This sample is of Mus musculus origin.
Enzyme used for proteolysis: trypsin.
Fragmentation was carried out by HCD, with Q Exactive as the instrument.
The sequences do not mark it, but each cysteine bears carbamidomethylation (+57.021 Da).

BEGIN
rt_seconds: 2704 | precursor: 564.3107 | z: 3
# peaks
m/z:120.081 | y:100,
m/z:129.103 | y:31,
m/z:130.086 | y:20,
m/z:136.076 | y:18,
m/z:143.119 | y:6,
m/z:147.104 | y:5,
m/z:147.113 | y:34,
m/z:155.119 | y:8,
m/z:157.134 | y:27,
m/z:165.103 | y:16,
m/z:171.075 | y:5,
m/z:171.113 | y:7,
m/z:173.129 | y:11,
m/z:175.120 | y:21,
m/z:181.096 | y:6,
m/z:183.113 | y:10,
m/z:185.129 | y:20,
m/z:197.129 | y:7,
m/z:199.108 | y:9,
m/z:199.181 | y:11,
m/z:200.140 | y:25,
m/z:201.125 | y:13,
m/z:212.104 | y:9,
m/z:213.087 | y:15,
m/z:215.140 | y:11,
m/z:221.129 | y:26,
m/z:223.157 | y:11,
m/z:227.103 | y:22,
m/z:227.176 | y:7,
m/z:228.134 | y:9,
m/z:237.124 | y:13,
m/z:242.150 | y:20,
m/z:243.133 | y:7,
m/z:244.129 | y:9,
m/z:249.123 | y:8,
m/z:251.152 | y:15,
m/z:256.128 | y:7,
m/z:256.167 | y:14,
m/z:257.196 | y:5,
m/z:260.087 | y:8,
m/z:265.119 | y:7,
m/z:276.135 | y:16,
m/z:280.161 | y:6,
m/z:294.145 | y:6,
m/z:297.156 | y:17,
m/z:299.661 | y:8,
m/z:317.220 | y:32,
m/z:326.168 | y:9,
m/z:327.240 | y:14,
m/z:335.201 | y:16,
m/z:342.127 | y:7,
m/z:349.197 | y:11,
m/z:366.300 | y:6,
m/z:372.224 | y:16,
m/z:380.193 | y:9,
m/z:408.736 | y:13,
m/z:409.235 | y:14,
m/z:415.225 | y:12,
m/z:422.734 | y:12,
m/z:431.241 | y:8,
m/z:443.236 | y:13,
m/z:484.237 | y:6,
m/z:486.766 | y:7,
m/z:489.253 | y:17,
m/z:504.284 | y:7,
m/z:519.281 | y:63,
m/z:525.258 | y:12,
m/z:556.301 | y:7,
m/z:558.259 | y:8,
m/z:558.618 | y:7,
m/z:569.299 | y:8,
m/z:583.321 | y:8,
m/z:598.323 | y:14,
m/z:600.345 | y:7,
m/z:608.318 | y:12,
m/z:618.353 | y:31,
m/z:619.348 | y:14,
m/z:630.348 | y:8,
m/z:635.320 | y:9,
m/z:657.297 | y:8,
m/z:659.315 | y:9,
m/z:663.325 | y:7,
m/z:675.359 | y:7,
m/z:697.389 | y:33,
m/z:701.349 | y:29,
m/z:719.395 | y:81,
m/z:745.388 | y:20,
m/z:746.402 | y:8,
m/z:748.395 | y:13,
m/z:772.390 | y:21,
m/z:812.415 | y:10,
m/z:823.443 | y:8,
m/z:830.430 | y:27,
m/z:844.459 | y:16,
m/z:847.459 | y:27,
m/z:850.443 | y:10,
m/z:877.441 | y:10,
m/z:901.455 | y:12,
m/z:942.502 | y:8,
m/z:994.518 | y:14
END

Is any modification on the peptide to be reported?
No reportable modification.

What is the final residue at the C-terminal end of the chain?
The residue is lysine (K).

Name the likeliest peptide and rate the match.
KKDPEVFQTVSDGLK (prob. 99%)

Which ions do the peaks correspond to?
120.081 is immonium F; 129.103 is b2++; 130.086 is y1-NH3; 143.119 is GL-CO internal; 147.113 is y1; 171.113 is GL internal; 173.129 is TV-CO internal; 183.113 is TV-H2O internal; 199.108 is PE-CO internal; 201.125 is TV internal; 213.087 is DP internal; 227.103 is PE internal; 244.129 is KD internal; 257.196 is b2; 260.087 is SDG internal; 276.135 is FQ internal; 299.661 is b5++; 317.220 is y3; 349.197 is b6++; 372.224 is b3; 415.225 is y4-NH3; 422.734 is b7++; 486.766 is b8++; 489.253 is y9-NH3++; 519.281 is y5; 598.323 is b5; 600.345 is y6-H2O; 618.353 is y6; 697.389 is b6; 719.395 is y7; 830.430 is y8-NH3; 844.459 is b7; 847.459 is y8; 994.518 is y9

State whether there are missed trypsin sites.
2, C-terminal to K1 and K2.

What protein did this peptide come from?
EH domain-containing protein 3 (Ehd3, Q9QXY6), residues 12 to 26.

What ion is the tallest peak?
Peak m/z 120.081 -> immonium F: the immonium ion of phenylalanine.

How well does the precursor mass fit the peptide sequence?
The computed m/z is 564.3052; the error is therefore +9.8 ppm.